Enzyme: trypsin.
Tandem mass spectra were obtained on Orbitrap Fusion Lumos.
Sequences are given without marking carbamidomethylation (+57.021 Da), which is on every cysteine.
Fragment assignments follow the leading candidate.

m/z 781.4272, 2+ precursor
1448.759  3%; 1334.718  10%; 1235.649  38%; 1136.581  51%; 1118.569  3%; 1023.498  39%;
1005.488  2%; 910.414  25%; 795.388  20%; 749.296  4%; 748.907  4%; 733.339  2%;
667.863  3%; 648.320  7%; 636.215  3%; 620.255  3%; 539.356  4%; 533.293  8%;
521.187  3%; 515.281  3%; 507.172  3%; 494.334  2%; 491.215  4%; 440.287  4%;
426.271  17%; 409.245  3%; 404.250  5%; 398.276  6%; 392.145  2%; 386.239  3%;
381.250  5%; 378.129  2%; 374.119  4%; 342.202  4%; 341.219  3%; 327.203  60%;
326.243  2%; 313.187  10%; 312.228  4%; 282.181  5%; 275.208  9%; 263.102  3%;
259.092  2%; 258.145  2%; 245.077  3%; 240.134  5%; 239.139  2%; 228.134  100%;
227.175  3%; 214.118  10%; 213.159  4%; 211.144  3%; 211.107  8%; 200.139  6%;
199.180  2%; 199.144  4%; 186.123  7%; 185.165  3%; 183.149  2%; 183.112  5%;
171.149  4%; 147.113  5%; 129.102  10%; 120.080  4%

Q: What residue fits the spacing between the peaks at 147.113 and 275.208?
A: For a gap of 128.095, the match is lysine (K), with residue mass 128.095.

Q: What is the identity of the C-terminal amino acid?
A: Lysine (K).

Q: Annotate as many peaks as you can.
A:
120.08 → Imm-F
129.10 → y1-H2O
147.11 → y1
171.15 → internal VV-CO
185.17 → internal VI-CO
186.12 → internal NV-CO
199.14 → internal VV
199.18 → internal IL-CO
200.14 → a2
211.11 → b2-NH3
213.16 → internal VI
214.12 → internal NV
227.18 → internal IL
228.13 → b2
240.13 → internal EK-H2O
245.08 → internal DE
258.15 → internal EK
259.09 → internal EE
263.10 → internal DF
275.21 → y2
312.23 → internal VVI
313.19 → internal NVV
326.24 → internal VIL
327.20 → b3
342.20 → internal ILD
374.12 → internal DEE
378.13 → internal DFD
386.24 → y3-H2O
392.15 → internal FDE
398.28 → a4
404.25 → y3
409.25 → b4-NH3
426.27 → b4
491.22 → internal LDFD
507.17 → internal DFDE
515.28 → y4-H2O
521.19 → internal FDEE
533.29 → y4
539.36 → b5
648.32 → y5
667.86 → y11++
795.39 → y6
910.41 → y7
1005.49 → y8-H2O
1023.50 → y8
1118.57 → y9-H2O
1136.58 → y9
1235.65 → y10
1334.72 → y11
1448.76 → y12

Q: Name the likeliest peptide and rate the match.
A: INVVILDFDEEKK
Reliability: 99%

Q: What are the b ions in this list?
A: b2, b3, b4 and b5.

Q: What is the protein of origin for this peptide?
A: Small ribosomal subunit protein bS1 (hbp, Q8VUE2), residues 262 to 274 (other genes whose proteins hold it: 3).